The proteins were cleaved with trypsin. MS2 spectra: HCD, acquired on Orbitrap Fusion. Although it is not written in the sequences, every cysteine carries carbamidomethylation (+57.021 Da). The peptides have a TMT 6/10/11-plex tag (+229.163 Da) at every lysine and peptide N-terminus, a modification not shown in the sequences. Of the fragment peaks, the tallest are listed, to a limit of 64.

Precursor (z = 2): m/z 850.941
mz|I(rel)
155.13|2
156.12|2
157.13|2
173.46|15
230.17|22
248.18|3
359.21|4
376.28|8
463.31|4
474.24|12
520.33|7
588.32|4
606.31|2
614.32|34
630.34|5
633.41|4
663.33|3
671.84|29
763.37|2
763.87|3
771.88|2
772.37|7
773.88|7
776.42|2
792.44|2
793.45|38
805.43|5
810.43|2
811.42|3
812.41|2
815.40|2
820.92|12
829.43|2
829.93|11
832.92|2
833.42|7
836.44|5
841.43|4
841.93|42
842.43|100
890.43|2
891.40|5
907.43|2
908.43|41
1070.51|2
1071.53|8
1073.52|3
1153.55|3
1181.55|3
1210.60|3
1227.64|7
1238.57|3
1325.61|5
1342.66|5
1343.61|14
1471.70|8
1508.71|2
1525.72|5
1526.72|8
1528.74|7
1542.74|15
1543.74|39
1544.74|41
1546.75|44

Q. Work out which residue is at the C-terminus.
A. K = lysine.

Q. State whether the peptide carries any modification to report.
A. Yes. The peptide carries the following: deamidation on N2.

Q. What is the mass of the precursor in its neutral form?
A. 1699.867 Da, obtained as 2 × (m/z − 1.00728).

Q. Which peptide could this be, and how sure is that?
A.
  EN[+0.9840]RYDCLGSK, 0.99

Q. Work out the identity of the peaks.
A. {"tag ion": 230.17, "b1": 359.21, "y1": 376.28, "y2": 463.31, "b2": 474.24, "y3": 520.33, "y8²⁺": 614.32, "b3": 630.34, "y4": 633.41, "y9²⁺": 671.84, "y5-NH3": 776.42, "y5": 793.45, "prec-H2O²⁺": 841.93, "prec-NH3²⁺": 842.43, "b5-H2O": 890.43, "b5-NH3": 891.40, "b5": 908.43, "y7": 1071.53, "a7": 1153.55, "b7": 1181.55, "y8-NH3": 1210.60, "y8": 1227.64, "b8": 1238.57, "b9": 1325.61, "y9": 1342.66}

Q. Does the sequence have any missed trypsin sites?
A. Cleavage did not occur after R3; the total is 1.